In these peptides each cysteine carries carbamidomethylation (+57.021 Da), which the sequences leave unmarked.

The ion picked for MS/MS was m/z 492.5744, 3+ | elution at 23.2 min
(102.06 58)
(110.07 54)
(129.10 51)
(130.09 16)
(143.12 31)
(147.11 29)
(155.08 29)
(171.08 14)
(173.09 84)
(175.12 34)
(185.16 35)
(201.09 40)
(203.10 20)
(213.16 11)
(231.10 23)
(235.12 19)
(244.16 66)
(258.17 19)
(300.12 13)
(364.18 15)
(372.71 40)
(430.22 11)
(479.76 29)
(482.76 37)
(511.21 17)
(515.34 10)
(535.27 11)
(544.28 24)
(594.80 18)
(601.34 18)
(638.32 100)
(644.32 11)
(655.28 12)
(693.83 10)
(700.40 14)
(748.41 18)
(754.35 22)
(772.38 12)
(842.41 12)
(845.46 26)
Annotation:
mz,ion
175.12,y_1
515.34,y_4
258.17,y_4(2+)
372.71,y_6(2+)
430.22,y_7(2+)
479.76,y_8(2+)
544.28,y_9(2+)
594.80,y_10(2+)
638.32,y_11(2+)
201.09,b_2
842.41,y_7-NH3
535.27,y_9-H2O(2+)
693.83,y_12-H2O(2+)
173.09,a_2
102.06,imm. E
What it could be:
1. AESTEVDNDLARR | 99%
Modified residues: none | Formula: C58H98N20O25 | Mass error: +0.1 ppm | Share of listed intensity explained: 45% | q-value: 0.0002 | Organism: Sparus aurata | Stretches of unproven order: A1-E2, N8-D9, L10-R12

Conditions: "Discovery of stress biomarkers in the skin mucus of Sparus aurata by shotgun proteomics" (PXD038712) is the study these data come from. The sample was obtained from Sparus aurata. Sample details: material: skin mucus; treatment: hypoxia. The digest was prepared with trypsin. Note that the instrument was Q Exactive.